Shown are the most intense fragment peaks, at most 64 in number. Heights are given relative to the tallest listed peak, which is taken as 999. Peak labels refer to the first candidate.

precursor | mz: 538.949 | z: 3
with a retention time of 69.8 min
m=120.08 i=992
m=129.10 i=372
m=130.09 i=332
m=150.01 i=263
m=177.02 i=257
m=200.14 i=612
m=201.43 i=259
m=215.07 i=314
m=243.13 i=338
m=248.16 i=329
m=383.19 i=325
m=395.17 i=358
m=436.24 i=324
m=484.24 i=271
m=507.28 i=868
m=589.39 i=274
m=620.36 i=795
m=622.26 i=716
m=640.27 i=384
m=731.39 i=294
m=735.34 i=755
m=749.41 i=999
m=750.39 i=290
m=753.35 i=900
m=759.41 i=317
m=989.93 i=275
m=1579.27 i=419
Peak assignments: [(248.16, "y2"), (436.24, "y4"), (507.28, "y5"), (620.36, "y6"), (749.41, "y7"), (395.17, "b3"), (640.27, "b6"), (753.35, "b7"), (129.10, "y1-H2O"), (130.09, "y1-NH3"), (731.39, "y7-H2O"), (622.26, "b6-H2O"), (735.34, "b7-H2O"), (243.13, "internal LE")]
Top candidate: [Carbamidomethyl]-AEHASSLLELASTTK 65% or AEH[Carbamidomethyl]ASSLLELASTTK 5% or another sequence or form 30%
Neutral mass: 1613.825 Da

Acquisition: The protein sample was treated with trypsin for digestion. MS2 spectra: HCD, acquired on Orbitrap Exploris 480.